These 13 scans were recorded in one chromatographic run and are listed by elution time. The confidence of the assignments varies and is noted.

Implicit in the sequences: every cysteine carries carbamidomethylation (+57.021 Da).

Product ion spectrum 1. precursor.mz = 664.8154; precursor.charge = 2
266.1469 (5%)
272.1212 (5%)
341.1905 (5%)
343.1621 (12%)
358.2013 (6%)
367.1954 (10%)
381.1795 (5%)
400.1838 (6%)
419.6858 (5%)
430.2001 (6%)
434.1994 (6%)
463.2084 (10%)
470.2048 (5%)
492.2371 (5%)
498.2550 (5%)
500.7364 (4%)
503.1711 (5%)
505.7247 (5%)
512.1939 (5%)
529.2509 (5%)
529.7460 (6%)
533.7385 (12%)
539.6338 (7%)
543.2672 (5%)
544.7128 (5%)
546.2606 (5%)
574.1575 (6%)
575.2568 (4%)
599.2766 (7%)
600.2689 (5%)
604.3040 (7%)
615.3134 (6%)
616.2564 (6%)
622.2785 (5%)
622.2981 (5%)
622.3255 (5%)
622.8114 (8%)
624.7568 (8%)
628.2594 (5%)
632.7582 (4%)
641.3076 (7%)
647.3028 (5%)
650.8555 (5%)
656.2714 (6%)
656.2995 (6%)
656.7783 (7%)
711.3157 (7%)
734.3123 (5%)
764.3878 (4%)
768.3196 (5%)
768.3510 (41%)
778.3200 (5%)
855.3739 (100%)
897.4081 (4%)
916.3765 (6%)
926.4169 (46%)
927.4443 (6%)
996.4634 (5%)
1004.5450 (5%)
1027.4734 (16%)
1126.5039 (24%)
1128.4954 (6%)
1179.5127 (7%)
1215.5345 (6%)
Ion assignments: 463.2084 = y3, 711.3157 = y5, 768.3510 = y6, 855.3739 = y7, 926.4169 = y8, 1027.4734 = y9, 1128.4954 = y10, 1215.5345 = y11, 419.6858 = y7-NH3 2+, 505.7247 = y9-NH3 2+, 599.2766 = y11-H2O 2+, 543.2672 = b6-H2O, 656.2995 = parent-NH3 2+
Proposed peptide: ISTTASGFTCQR
Posterior probability: 99%
Mods: only the fixed ones
Calculated monoisotopic mass: 1327.6190 Da
Precursor mass error: -2.1 ppm
Intensity explained: 45%
Neutral mass: 1327.616 Da

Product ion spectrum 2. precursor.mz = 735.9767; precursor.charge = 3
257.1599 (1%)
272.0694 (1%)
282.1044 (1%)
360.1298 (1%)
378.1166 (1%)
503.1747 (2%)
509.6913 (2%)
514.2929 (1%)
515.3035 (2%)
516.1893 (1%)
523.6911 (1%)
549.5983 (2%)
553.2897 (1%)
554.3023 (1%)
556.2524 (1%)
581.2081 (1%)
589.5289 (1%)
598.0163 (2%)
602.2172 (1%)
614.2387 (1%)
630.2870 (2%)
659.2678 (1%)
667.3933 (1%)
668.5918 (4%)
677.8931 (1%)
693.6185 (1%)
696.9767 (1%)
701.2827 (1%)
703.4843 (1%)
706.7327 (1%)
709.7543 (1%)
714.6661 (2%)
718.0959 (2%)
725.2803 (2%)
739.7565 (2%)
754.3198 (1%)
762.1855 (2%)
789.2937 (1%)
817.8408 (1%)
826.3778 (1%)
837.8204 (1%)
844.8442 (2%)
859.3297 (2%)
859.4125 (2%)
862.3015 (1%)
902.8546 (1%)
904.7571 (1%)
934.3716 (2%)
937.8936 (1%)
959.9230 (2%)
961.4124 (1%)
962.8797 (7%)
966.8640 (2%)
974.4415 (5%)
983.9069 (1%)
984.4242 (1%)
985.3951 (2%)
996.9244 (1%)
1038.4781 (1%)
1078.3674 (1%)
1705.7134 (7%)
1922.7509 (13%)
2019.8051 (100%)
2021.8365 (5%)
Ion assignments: 514.2929 = y5, 859.4125 = y8, 974.4415 = y9, 556.2524 = y10 2+, 817.8408 = y14 2+, 1705.7134 = y15, 1922.7509 = y17, 2019.8051 = y18, 701.2827 = b7, 257.1599 = y2-H2O, 844.8442 = y15-NH3 2+, 837.8204 = b15-H2O 2+
Proposed peptide: SVPGCAESCFHDGQCPAAQK
Posterior probability: 90%
Mods: only the fixed ones
Calculated monoisotopic mass: 2204.9038 Da
Precursor mass error: +2.0 ppm
Intensity explained: 61%
Neutral mass: 2204.908 Da

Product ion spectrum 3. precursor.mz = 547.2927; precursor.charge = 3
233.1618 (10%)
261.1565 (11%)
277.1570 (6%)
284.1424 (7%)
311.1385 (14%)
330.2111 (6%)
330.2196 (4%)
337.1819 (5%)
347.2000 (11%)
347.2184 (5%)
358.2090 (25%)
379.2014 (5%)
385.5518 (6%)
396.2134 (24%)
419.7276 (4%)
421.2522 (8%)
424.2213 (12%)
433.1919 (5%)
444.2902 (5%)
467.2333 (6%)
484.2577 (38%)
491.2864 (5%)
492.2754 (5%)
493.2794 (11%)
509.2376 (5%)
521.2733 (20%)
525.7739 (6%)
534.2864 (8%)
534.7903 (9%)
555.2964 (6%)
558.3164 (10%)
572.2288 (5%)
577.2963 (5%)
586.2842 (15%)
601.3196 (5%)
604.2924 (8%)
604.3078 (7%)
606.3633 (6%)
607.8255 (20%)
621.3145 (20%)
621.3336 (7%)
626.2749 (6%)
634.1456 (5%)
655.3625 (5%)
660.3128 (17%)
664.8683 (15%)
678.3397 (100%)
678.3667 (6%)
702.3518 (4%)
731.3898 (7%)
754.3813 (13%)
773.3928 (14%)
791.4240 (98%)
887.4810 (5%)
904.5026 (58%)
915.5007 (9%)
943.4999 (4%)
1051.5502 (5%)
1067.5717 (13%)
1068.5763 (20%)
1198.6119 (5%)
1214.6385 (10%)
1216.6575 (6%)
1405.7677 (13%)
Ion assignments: 347.2000 = y3, 484.2577 = y4, 621.3145 = y5, 678.3397 = y6, 791.4240 = y7, 396.2134 = y7 2+, 904.5026 = y8, 1067.5717 = y9, 534.2864 = y9 2+, 1214.6385 = y10, 607.8255 = y10 2+, 467.2333 = y4-NH3, 604.2924 = y5-NH3, 887.4810 = y8-NH3, 525.7739 = y9-NH3 2+, 655.3625 = y11-H2O 2+, 555.2964 = b5-H2O, 233.1618 = internal LF-CO, 261.1565 = internal LF, 311.1385 = internal FY, 358.2090 = internal PLF, 421.2522 = internal IIGH, 424.2213 = internal LFY, 433.1919 = internal GHHT, 521.2733 = internal PLFY, 534.7903 = y9 2+ iso1
Proposed peptide: NTPLFYIIGHHTAR
Posterior probability: 99%
Mods: none
Calculated monoisotopic mass: 1638.8631 Da
Precursor mass error: -4.1 ppm
Intensity explained: 66%
Neutral mass: 1638.856 Da

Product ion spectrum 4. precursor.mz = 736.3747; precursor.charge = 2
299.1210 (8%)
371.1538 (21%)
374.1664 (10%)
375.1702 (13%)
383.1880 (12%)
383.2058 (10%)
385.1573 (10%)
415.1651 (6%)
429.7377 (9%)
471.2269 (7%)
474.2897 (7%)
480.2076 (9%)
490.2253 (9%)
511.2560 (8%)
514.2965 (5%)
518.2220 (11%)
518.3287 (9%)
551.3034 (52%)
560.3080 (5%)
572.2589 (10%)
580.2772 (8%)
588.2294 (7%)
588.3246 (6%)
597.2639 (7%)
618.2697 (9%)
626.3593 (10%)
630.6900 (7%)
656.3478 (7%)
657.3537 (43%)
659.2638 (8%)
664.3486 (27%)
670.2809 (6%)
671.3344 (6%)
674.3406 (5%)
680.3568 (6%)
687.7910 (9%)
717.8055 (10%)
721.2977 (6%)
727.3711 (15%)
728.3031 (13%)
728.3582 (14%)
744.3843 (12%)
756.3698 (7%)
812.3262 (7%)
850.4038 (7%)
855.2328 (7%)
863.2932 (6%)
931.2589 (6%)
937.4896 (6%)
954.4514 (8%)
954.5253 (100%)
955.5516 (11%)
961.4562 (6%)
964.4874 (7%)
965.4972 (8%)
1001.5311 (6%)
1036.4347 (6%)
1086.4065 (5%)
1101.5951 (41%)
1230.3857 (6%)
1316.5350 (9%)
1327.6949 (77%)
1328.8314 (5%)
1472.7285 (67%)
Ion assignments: 560.3080 = y5, 657.3537 = y6, 744.3843 = y7, 954.5253 = y9, 1101.5951 = y10, 551.3034 = y10 2+, 1327.6949 = y12, 664.3486 = y12 2+, 371.1538 = b4, 518.2220 = b5, 728.3582 = b7, 937.4896 = y9-NH3, 597.2639 = b6-H2O, 727.3711 = parent-H2O 2+, 471.2269 = internal PEFP
Proposed peptide: GSPEFPLSPADVQK
Posterior probability: 90%
Mods: none
Calculated monoisotopic mass: 1470.7355 Da
Precursor mass error: -0.4 ppm
Intensity explained: 50%
Neutral mass: 1470.735 Da

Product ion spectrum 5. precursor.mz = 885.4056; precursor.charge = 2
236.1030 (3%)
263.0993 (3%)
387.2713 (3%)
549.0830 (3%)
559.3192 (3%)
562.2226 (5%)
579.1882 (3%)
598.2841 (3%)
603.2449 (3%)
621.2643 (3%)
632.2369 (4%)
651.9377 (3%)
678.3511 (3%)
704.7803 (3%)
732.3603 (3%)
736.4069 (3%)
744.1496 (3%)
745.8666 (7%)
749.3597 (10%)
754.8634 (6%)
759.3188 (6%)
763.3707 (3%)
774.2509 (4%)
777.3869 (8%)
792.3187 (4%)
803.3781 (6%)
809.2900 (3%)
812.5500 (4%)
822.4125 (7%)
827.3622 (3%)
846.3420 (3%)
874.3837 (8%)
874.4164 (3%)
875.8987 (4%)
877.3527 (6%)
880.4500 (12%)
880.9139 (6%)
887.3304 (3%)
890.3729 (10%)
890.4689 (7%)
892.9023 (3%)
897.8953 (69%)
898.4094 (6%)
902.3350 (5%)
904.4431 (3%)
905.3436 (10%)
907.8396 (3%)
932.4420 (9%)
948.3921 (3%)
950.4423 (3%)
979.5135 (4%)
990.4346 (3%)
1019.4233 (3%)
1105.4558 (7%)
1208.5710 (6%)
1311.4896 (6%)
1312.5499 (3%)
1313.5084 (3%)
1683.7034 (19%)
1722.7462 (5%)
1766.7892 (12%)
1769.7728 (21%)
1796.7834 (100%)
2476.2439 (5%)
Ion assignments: 736.4069 = y6, 880.4500 = y8, 979.5135 = y9, 1208.5710 = y12, 263.0993 = b2, 562.2226 = b7, 890.3729 = b11
Proposed peptide: DFGGGGAGGDVGSFDVTVR
Posterior probability: 90%
Mods: none
Calculated monoisotopic mass: 1768.8016 Da
Precursor mass error: -2.8 ppm
Intensity explained: 9%
Neutral mass: 1768.797 Da

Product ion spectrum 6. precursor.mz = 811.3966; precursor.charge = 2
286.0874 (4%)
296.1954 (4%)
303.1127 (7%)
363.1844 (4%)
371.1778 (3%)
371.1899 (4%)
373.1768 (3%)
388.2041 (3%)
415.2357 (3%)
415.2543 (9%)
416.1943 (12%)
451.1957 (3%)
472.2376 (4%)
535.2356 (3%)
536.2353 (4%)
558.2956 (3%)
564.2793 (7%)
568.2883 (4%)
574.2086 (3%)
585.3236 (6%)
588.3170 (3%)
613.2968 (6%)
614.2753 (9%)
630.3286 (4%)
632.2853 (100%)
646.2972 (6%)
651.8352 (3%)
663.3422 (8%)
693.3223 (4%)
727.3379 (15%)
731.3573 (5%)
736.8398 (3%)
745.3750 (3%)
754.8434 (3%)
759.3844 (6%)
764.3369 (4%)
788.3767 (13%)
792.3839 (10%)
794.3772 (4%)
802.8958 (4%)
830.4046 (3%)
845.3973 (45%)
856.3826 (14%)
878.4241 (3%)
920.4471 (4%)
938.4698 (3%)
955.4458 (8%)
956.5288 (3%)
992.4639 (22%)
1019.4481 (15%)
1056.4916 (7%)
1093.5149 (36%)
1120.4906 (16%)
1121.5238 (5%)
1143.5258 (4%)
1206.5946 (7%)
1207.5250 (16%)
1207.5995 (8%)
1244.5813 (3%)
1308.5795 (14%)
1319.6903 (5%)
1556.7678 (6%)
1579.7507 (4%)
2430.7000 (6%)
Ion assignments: 363.1844 = y3, 535.2356 = y5, 632.2853 = y6, 731.3573 = y7, 788.3767 = y8, 845.3973 = y9, 992.4639 = y10, 1093.5149 = y11, 1206.5946 = y12, 1319.6903 = y13, 303.1127 = b3, 416.1943 = b4, 630.3286 = b6, 614.2753 = y6-H2O, 651.8352 = y13-NH3 2+, 745.3750 = y15-H2O 2+, 286.0874 = b3-NH3, 613.2968 = b6-NH3, 759.3844 = b7-H2O, 802.8958 = parent-NH3 2+, 415.2357 = internal GMLL, 1207.5995 = y12 iso1
Proposed peptide: NGMLLTFGGVPGDSEK
Posterior probability: 99%
Mods: none
Calculated monoisotopic mass: 1620.7818 Da
Precursor mass error: -1.9 ppm
Intensity explained: 55%
Neutral mass: 1620.779 Da

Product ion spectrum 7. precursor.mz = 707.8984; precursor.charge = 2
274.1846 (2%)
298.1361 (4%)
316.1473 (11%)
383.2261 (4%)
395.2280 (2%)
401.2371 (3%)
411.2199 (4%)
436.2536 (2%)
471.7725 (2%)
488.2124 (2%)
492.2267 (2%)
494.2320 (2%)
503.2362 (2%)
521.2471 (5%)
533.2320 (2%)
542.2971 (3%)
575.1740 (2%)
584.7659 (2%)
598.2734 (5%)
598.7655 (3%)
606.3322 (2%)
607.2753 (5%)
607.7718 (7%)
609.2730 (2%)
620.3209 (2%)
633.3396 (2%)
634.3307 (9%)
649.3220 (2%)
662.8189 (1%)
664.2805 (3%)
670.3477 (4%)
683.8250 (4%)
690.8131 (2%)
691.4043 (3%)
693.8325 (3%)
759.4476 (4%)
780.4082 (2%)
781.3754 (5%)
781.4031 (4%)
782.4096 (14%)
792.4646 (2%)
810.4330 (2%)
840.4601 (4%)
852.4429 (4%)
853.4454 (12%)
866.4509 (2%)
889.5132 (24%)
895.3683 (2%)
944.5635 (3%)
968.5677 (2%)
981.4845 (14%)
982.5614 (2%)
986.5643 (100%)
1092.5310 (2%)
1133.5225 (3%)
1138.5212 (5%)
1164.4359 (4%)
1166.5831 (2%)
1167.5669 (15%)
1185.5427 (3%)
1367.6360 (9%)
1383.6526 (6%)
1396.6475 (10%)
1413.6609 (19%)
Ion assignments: 691.4043 = y6, 792.4646 = y7, 889.5132 = y8, 986.5643 = y9, 316.1473 = b3, 436.2536 = y8-H2O 2+, 968.5677 = y9-H2O, 298.1361 = b3-H2O, 411.2199 = b4-H2O, 395.2280 = internal SLPP, 542.2971 = internal PPTVF
Proposed peptide: LDSLPPTVFQGLK
Posterior probability: 90%
Mods: none
Calculated monoisotopic mass: 1413.7868 Da
Precursor mass error: -3.2 ppm
Intensity explained: 40%
Neutral mass: 1413.782 Da

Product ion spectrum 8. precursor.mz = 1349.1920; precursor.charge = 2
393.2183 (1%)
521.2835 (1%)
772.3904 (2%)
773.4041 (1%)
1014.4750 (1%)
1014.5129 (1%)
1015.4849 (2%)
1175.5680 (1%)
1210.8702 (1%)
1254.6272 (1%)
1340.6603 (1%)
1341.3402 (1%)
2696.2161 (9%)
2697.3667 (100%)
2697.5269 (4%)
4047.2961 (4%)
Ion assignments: 393.2183 = y3, 521.2835 = y4, 772.3904 = b7, 1014.5129 = b9, 1340.6603 = b13, 2697.3667 = parent
Proposed peptide: SAIIQCVNQPAASPEVQQAAIQAFR
Posterior probability: 60%
Neutral mass: 2696.369 Da

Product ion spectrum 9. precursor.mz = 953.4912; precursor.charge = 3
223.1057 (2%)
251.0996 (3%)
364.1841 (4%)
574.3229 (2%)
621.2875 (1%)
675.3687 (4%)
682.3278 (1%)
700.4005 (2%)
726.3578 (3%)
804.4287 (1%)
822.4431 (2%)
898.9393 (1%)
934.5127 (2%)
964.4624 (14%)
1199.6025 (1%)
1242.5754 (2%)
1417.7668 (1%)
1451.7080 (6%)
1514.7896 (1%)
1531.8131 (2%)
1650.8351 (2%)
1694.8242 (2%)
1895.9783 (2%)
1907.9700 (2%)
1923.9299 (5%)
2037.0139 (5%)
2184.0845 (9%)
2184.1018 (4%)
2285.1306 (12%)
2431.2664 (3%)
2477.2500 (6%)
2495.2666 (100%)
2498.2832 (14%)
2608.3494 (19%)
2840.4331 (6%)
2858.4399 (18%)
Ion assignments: 682.3278 = y5, 964.4624 = y8, 621.2875 = y10 2+, 1451.7080 = y12, 726.3578 = y12 2+, 1694.8242 = y14, 1923.9299 = y16, 2037.0139 = y17, 2184.0845 = y18, 2285.1306 = y19, 1199.6025 = y20 2+, 2495.2666 = y21, 2608.3494 = y22, 251.0996 = b2, 364.1841 = b3, 574.3229 = b5, 675.3687 = b6, 822.4431 = b7, 2431.2664 = y21-CH4SO, 2477.2500 = y21-H2O, 804.4287 = b7-H2O, 223.1057 = a2, 2858.4399 = parent, 700.4005 = internal PLTFIQ
Proposed peptide: SYLPLTFIQTDKPIYNPGQM[Oxidation]VNFR
Posterior probability: 99%
Mods: oxidation on M20
Calculated monoisotopic mass: 2857.4473 Da
Precursor mass error: +1.6 ppm
Intensity explained: 85%
Neutral mass: 2857.452 Da

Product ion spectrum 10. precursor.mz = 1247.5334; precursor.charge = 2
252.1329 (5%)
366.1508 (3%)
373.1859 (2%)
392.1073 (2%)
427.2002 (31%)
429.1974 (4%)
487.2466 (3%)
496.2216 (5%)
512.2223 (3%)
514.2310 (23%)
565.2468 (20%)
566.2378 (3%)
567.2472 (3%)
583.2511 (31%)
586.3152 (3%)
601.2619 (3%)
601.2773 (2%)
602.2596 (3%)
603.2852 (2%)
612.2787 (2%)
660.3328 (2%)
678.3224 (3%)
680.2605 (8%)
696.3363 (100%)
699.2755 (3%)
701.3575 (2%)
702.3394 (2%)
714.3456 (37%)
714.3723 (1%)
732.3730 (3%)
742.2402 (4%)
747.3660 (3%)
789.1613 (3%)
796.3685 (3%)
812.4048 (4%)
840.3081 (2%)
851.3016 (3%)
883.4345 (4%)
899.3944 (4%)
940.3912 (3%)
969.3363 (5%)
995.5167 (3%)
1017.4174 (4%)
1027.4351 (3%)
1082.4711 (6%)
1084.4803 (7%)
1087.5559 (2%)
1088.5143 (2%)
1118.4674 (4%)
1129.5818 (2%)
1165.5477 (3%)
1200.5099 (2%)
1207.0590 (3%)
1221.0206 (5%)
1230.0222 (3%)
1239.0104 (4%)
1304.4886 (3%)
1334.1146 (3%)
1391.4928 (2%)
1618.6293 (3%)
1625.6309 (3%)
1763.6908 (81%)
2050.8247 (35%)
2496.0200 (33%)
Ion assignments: 565.2468 = y5, 680.2605 = y6, 840.3081 = y7, 969.3363 = y8, 1304.4886 = y11, 1391.4928 = y12, 1763.6908 = y16, 2050.8247 = y19, 1082.4711 = y20 2+, 1017.4174 = y19-NH3 2+, 1239.0104 = parent-NH3 2+, 373.1859 = internal PAGF
Proposed peptide: CAVISSIPAGFSSTFECDGM[Oxidation]EGR
Posterior probability: 90%
Mods: oxidation on M20
Calculated monoisotopic mass: 2493.0610 Da
Precursor mass error: -3.5 ppm
Intensity explained: 30%
Neutral mass: 2493.052 Da

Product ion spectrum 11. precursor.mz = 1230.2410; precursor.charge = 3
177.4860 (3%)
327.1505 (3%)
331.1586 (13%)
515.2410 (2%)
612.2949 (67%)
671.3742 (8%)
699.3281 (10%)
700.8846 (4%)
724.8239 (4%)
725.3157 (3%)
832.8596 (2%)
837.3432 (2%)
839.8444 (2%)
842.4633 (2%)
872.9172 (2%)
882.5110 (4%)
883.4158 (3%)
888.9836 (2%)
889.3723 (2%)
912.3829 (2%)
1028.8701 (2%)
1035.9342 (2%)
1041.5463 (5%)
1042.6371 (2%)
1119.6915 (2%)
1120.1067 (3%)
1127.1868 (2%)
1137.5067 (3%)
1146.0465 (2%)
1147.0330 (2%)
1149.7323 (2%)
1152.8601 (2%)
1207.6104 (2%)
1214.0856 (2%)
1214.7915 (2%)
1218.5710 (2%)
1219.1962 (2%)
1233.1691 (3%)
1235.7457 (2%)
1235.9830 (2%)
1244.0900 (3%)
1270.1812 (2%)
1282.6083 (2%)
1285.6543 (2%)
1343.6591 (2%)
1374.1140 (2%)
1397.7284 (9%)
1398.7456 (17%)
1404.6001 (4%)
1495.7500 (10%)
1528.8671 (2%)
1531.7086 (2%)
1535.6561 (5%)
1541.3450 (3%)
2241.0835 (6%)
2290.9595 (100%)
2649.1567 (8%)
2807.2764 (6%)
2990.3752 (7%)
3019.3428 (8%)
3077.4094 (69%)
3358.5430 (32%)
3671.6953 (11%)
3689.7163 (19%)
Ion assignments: 331.1586 = y3, 515.2410 = y5, 612.2949 = y6, 699.3281 = y7, 883.4158 = y9, 1535.6561 = y15, 912.3829 = y17 2+, 2290.9595 = y21, 1404.6001 = y25 2+, 671.3742 = b6, 1041.5463 = b9, 1285.6543 = b11, 1398.7456 = b12, 2241.0835 = b19, 2990.3752 = b26, 3077.4094 = b27, 3358.5430 = b30
Proposed peptide: IPPSIYPICPFLPPCLCQSPSDHEPSSPPSPSQ
Posterior probability: 90%
Mods: only the fixed ones
Calculated monoisotopic mass: 3687.7048 Da
Precursor mass error: -1.0 ppm
Intensity explained: 68%
Neutral mass: 3687.701 Da

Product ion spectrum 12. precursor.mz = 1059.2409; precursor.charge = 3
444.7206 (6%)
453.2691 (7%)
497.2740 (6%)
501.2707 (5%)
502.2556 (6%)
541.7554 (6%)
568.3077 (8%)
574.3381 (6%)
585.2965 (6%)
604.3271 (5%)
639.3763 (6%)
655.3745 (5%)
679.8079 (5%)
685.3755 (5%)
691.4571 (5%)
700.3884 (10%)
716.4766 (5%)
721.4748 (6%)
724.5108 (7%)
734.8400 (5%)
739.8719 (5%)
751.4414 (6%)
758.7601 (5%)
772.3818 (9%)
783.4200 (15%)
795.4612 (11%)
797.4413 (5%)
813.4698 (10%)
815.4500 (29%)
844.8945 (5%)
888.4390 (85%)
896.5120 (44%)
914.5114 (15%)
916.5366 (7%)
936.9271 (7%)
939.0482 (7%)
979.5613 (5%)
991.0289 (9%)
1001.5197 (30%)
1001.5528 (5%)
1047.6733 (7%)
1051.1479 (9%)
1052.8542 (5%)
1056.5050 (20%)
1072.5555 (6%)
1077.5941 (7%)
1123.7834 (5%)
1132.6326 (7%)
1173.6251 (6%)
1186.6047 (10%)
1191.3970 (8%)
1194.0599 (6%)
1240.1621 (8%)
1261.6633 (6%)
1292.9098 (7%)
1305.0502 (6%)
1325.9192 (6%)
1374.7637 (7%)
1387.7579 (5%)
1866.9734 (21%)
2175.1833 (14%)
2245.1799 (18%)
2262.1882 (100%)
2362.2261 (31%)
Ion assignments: 888.4390 = y8, 444.7206 = y8 2+, 1001.5197 = y9, 501.2707 = y9 2+, 1072.5555 = y10, 1186.6047 = y11, 772.3818 = y14 2+, 1866.9734 = y17, 2262.1882 = y21, 700.3884 = b7, 813.4698 = b8, 914.5114 = b9, 2175.1833 = b21, 585.2965 = y11-NH3 2+, 2245.1799 = y21-NH3, 1173.6251 = y22-NH3 2+, 795.4612 = b8-H2O, 896.5120 = b9-H2O, 453.2691 = internal PLLE
Proposed peptide: VSALTEVLTPGQLPLLEDINALPADETLSR
Posterior probability: 90%
Mods: none
Calculated monoisotopic mass: 3174.7024 Da
Precursor mass error: -0.5 ppm
Intensity explained: 54%
Neutral mass: 3174.701 Da

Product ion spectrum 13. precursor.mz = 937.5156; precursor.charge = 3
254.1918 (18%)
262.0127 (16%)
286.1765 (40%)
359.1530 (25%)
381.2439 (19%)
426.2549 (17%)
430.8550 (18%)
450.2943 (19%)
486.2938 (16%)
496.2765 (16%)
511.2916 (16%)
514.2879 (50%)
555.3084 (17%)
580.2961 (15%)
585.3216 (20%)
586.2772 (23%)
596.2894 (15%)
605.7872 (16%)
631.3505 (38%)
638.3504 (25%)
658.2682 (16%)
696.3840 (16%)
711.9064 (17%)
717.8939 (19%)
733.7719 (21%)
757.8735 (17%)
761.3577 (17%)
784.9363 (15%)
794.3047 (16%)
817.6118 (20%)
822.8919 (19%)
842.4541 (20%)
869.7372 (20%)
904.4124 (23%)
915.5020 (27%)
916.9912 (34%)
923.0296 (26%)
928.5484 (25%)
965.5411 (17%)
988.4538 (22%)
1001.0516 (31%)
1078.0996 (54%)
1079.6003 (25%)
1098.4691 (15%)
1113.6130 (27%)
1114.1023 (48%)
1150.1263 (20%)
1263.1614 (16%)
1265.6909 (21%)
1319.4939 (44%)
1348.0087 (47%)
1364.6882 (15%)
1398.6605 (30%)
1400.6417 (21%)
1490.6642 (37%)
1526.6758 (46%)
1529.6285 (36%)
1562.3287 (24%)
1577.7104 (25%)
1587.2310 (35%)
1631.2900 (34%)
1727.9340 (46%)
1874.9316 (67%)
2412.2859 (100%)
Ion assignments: 1727.9340 = y16, 1078.0996 = y21 2+, 1113.6130 = y22 2+, 2412.2859 = y24, 286.1765 = b3, 514.2879 = b5, 585.3216 = b6, 381.2439 = b4-H2O, 496.2765 = b5-H2O, 638.3504 = b7-H2O, 486.2938 = a5
Proposed peptide: TALLDAAGVASLLATAEAVVTEIPKEEK
Posterior probability: 60%
Neutral mass: 2809.525 Da

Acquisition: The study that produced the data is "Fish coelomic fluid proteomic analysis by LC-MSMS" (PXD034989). The protease here was trypsin. MS used: timsTOF Pro.